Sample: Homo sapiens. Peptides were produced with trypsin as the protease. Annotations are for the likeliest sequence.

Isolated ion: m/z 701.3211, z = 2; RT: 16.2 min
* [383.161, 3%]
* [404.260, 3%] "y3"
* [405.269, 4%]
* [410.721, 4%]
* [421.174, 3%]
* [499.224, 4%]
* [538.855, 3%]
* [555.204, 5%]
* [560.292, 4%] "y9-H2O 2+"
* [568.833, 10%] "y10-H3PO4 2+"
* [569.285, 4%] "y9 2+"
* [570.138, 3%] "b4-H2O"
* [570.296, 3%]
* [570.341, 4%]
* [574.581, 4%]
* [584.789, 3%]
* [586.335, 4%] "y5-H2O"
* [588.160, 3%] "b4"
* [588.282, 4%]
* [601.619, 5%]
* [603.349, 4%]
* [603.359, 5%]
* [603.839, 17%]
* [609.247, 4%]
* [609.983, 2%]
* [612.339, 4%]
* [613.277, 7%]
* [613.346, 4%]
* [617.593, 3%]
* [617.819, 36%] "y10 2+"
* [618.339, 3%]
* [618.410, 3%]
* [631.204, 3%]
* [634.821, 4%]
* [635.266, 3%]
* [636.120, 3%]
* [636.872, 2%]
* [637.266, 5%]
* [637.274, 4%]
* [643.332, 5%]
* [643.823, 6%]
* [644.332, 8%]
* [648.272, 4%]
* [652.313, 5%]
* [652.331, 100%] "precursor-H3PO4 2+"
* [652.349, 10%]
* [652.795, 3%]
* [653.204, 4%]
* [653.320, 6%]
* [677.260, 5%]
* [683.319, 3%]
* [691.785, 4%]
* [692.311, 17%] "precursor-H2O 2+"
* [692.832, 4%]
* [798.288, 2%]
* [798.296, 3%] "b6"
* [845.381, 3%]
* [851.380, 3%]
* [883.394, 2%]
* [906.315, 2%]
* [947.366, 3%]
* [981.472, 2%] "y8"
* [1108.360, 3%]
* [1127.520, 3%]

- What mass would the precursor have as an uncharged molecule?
  Result 1400.628 Da; calc: (m/z − 1.00728) × 2.

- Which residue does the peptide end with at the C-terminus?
  Lysine, K.

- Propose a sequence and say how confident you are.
    S(ph)PRS(ph)PLEATRK (98%)

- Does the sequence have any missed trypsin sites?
  Missed sites: 2, after R3 and R10.

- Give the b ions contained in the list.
  b4 and b6.